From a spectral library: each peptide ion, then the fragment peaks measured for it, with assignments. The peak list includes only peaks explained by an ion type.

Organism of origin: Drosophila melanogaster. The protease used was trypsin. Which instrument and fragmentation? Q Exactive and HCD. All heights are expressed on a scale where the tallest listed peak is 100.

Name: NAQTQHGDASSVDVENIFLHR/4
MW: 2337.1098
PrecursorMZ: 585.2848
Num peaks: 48
101.0713 21 immonium Q
102.0553 22 immonium E
110.0715 41 immonium H
120.0809 40 immonium F
158.0923 70 a2
159.1129 15 int SV-CO
169.0607 8 b2-NH3
175.1189 51 y1
186.0872 23 b2
187.1074 34 int SV
200.1022 6 int AQ
200.1393 12 int NI-CO
201.1239 9 int VE-CO
215.1025 20 int VD
226.0820 8 int EN-H2O
228.1337 5 int NI
229.1180 9 int VE
244.0927 11 int EN
286.6692 5 y4 2+
295.1498 9 y2-NH3
297.1197 6 b3-NH3
302.1339 13 int SVD
312.1783 31 y2
314.1442 7 b3
343.1626 5 int VEN
343.2101 5 y5 2+
389.1652 6 int SSVD
400.2314 6 y6 2+
425.2615 37 y3
455.7484 6 y7-H2O 2+
458.1857 5 int DVEN
464.7516 6 y7 2+
514.2888 7 y8 2+
540.2247 5 b11-H2O 2+
555.3082 5 y4-NH3
571.8020 10 y9 2+
572.3303 100 y4
656.2816 5 b13 2+
685.4131 26 y5
782.4387 7 y6-NH3
799.4562 59 y6
910.4905 6 y7-H2O
911.4761 12 y7-NH3
928.5002 45 y7
993.4082 6 b10-NH3
1027.5703 14 y8
1125.5760 8 y9-NH3
1142.5961 23 y9
Posterior probability: 99%

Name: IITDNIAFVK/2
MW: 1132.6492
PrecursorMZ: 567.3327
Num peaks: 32
120.0809 24 immonium F
129.1022 32 y1-H2O
130.0864 10 y1-NH3
147.1127 19 y1
157.1334 2 int IA-CO
185.1281 2 int IA
187.1436 6 int IT-CO
189.0868 3 int TD-CO
197.1283 2 int IT-H2O
199.1803 100 a2
200.1393 5 int NI-CO
215.1388 5 int IT
217.0812 6 int TD
219.1129 4 int AF
227.1752 21 b2
228.1341 5 int NI
230.0770 5 int DN
246.1810 9 y2
299.1706 4 int NIA
331.1243 13 int TDN
332.1949 2 int IAF
343.1608 5 int DNI
393.2491 17 y3
414.1977 5 int DNIA
444.2083 9 int ITDN
446.2376 3 int NIAF
464.2863 19 y4
577.3684 3 y5
691.4127 9 y6
806.4409 8 y7
907.4875 45 y8
1020.5741 7 y9
Posterior probability: 99%

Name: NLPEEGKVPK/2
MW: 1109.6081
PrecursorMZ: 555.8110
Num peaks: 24
102.0552 7 immonium E
129.1023 30 y1-H2O
130.0863 7 y1-NH3
147.1128 12 y1
200.1392 100 a2
226.1540 8 y2-H2O
228.1341 14 b2
244.1653 29 y2
297.1562 3 int EGK-H2O
315.1670 4 int EGK
325.1880 2 b3
343.2330 3 y3
356.1443 8 int PEE
413.1655 3 int PEEG
414.2351 6 int EGKV
433.2449 6 y8-H2O 2+
442.2475 51 y8 2+
444.2073 2 int EEGK
528.3488 5 y5
541.2614 22 int PEEGK
640.3294 39 int PEEGKV
657.3932 10 y6
786.4357 10 y7
883.4878 33 y8
Posterior probability: 99%

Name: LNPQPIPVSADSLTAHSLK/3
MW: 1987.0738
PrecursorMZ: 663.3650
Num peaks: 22
101.0712 29 immonium Q
110.0715 64 immonium H
129.1022 88 y1-H2O
130.0863 34 y1-NH3
147.1126 73 y1
200.1385 29 a2
211.1078 52 b2-NH3
228.1341 97 b2
347.2278 33 y3
484.2868 42 y4
555.3257 32 y5
565.2923 24 y11 2+
654.3507 27 y13-H2O 2+
656.3723 71 y6
768.4240 22 y15 2+
769.4484 34 y7
856.4891 49 y8
971.5147 46 y9
1042.5538 26 y10
1129.5829 100 y11
1325.7043 100 y13
1535.8451 19 y15
Posterior probability: 99%

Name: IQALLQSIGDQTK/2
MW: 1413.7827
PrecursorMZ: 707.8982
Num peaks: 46
101.0711 10 immonium Q
129.1021 16 y1-H2O
130.0862 7 y1-NH3
147.1126 12 y1
157.1331 5 int AL-CO
172.1073 4 int QA-CO
173.1279 5 int SI-CO
185.1280 8 int AL
199.1796 5 int LL-CO
200.1024 22 int QA
201.1228 21 int SI
214.1542 6 a2
216.0976 3 int QS
225.1227 22 b2-NH3
227.1747 4 int LL
242.1492 96 b2
248.1600 10 y2
285.1912 16 a3
296.1594 7 b3-NH3
298.2115 8 int ALL
301.1141 3 int GDQ
311.1707 4 int LQS-H2O
313.1862 100 b3
329.1804 4 int LQS
331.1758 4 y6 2+
355.2335 5 int LLQ
358.2084 9 y3-H2O
359.1911 13 y3-NH3
376.2182 14 y3
398.2757 8 a4
402.1598 4 int GDQT
409.2433 6 b4-NH3
426.2701 19 b4
491.2442 9 y4
548.2662 40 y5
642.3505 6 y12-H2O 2+
661.3497 17 y6
730.3718 4 y7-H2O
748.3817 41 y7
858.4307 9 y8-H2O
859.4156 28 y8-NH3
876.4400 19 y8
989.5245 36 y9
1102.6083 16 y10
1156.6210 4 y11-NH3
1173.6454 36 y11
Posterior probability: 99%